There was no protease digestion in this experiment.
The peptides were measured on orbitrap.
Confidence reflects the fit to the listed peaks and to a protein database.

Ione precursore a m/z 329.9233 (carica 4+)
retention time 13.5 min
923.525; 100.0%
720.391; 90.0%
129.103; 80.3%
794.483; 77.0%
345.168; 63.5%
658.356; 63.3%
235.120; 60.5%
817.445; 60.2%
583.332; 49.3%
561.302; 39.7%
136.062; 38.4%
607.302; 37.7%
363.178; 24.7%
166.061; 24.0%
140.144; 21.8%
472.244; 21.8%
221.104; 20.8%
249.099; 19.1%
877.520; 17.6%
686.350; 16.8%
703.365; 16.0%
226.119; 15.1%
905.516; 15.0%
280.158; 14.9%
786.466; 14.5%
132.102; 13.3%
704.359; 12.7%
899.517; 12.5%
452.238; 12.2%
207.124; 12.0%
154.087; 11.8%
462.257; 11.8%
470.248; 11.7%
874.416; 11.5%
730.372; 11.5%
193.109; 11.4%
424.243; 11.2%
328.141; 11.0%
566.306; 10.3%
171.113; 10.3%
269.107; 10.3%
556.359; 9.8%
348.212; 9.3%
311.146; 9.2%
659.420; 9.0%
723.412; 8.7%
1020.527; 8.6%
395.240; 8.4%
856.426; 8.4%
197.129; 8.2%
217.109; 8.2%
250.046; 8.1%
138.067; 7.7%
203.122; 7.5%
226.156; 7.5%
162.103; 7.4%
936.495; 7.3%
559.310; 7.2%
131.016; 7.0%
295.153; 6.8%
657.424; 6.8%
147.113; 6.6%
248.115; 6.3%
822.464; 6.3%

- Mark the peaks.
  y6	720.391
b3-18	345.168
b2	235.120
y7	817.445
y5	583.332
b3	363.178
int(PHGRTH)	686.350
y6-17	703.365
y1	132.102
int(HGRT)	452.238
a2	207.124
y5-17	566.306
b2-18	217.109
y8-18	936.495

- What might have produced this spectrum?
  HPQHPHGRTHL
Certainty: confident, 99%

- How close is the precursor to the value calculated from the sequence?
  Expected m/z 329.9234; deviation -0.4 ppm.

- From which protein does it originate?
  Class E basic helix-loop-helix protein 41 (BHLHE41, Q9C0J9), residues 445 to 455.

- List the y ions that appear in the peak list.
  y1, y5, y6 and y7.

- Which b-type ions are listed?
  b2 and b3.